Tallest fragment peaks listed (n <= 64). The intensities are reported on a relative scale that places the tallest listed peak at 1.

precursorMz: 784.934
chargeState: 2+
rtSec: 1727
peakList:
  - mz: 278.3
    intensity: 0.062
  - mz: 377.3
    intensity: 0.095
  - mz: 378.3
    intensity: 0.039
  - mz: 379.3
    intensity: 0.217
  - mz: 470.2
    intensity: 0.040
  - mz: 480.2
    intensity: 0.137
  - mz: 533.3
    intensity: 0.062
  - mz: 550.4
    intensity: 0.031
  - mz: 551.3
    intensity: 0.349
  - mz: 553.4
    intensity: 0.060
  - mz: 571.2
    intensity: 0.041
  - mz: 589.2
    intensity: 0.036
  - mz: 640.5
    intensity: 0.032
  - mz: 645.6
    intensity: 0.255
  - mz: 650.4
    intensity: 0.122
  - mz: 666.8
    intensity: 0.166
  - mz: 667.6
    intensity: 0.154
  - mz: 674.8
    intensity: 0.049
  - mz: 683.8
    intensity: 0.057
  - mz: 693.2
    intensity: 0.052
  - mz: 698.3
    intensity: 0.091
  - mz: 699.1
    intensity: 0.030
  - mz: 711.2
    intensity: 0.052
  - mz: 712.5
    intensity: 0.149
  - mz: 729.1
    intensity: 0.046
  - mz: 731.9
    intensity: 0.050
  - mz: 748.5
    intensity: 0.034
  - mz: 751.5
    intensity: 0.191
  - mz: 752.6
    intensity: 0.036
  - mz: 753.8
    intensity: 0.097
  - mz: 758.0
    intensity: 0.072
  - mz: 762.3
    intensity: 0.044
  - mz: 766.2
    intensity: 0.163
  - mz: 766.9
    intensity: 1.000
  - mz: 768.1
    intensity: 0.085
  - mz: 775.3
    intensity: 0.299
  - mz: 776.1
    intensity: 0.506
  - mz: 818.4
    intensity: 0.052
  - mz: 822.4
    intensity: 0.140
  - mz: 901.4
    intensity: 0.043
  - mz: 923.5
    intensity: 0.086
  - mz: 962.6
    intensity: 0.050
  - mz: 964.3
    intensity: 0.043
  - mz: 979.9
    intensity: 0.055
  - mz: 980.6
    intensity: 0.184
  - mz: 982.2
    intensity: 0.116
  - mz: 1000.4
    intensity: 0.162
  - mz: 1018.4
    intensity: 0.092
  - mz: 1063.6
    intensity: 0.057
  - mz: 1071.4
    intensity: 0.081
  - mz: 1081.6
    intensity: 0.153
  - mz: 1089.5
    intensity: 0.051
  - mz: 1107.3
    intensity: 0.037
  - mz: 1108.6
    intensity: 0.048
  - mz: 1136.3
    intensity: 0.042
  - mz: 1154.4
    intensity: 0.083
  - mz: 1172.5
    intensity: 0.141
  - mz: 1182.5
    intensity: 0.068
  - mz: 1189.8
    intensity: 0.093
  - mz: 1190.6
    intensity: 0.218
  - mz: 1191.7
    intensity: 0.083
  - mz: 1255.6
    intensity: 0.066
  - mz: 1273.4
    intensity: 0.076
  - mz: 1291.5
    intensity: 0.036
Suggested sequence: IATTTTGTATVATTPR[Label:13C(6)]
Match probability: 99%
Alternatives: n/a
Formula: C59[13C]6H115N19O25
Intensity explained: 43%
Bond coverage: 10 of 15
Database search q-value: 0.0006
Protein: Nuclear mitotic apparatus protein 1 (Numa1, E9Q7G0)
Neutral mass: 1567.853 Da
Order not shown by the fragments: I1-T5, P15-R16
Fragment annotation: {"278.3": "y2", "379.3": "y3", "470.2": "b5-H2O", "480.2": "y4", "533.3": "y5-H2O", "551.3": "y5", "571.2": "b6-H2O", "589.2": "b6", "650.4": "y6", "751.5": "y7", "752.6": "y7 isotope", "776.1": "parent-H2O^2", "818.4": "b9", "822.4": "y8", "901.4": "b10-H2O", "923.5": "y9", "962.6": "y10-H2O", "980.6": "y10", "1018.4": "b11", "1063.6": "y11-H2O", "1081.6": "y11", "1089.5": "b12", "1172.5": "b13-H2O", "1190.6": "b13", "1191.7": "b13 isotope"}

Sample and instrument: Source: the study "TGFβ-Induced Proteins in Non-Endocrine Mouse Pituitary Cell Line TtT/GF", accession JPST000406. Organism: Mus musculus. Protease used: trypsin. Spectra were acquired on LTQ Orbitrap. MS2 resolution: low (0.5 m/z tolerance).